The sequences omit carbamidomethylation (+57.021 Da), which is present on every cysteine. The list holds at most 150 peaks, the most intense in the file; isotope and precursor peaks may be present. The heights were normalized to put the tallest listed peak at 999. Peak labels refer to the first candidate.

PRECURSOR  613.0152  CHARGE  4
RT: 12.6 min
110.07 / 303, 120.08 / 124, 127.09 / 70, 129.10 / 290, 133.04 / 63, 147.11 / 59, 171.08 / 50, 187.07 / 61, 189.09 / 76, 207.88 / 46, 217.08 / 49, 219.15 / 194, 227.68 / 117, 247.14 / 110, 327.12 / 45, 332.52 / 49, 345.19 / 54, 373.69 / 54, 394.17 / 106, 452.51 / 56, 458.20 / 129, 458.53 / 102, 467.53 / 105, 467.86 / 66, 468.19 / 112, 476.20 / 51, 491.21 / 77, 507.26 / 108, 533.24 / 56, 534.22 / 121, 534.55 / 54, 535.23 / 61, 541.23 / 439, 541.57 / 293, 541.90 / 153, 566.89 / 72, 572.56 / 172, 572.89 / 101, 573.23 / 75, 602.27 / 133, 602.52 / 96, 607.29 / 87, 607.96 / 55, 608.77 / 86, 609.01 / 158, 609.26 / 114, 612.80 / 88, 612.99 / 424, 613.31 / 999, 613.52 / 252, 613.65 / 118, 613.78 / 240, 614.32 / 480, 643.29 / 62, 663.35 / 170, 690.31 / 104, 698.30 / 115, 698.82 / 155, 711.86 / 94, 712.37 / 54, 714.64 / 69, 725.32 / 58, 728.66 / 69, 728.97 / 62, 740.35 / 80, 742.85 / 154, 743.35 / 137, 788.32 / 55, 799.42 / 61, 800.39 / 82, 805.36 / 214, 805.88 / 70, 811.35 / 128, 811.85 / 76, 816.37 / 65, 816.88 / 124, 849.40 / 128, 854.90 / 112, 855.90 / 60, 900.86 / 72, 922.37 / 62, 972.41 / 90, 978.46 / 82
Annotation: 147.11 y1, 394.17 y3, 507.26 y4, 663.35 y6, 849.40 y8, 978.46 y9, 788.32 y14^2, 609.26 b5, 467.53 b11^3, 491.21 b12^3, 534.22 b13^3, 572.56 b14^3, 922.37 b16^2, 129.10 y1-H2O, 608.77 precursor-NH3^4, 110.07 immonium H, 133.04 immonium C(cam), 467.86 b11^3+i, 468.19 b11^3+2i, 609.01 precursor-NH3^4+i
Ranking:
1) [Carbamyl]-HQGWGKHNCDHAEDAGVICSK	0.75
2) HQGWGK[Carbamyl]HNCDHAEDAGVICSK	0.10
3) anything else	0.15
Too few site-determining ions to place the modification firmly.
Source protein: Scavenger receptor cysteine-rich type 1 protein M130 (CD163, Q86VB7)
Organism: Homo sapiens
Neutral mass: 2448.032 Da

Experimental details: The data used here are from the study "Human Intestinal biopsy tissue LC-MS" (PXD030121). organism=Homo sapiens. Recorded for this sample: material: colon biopsy tissue; clinical group: severe ulcerative colitis; treatment: none (no infliximab history). The peptides come from proteins digested with trypsin. Data were collected with HCD fragmentation on Orbitrap Exploris 480.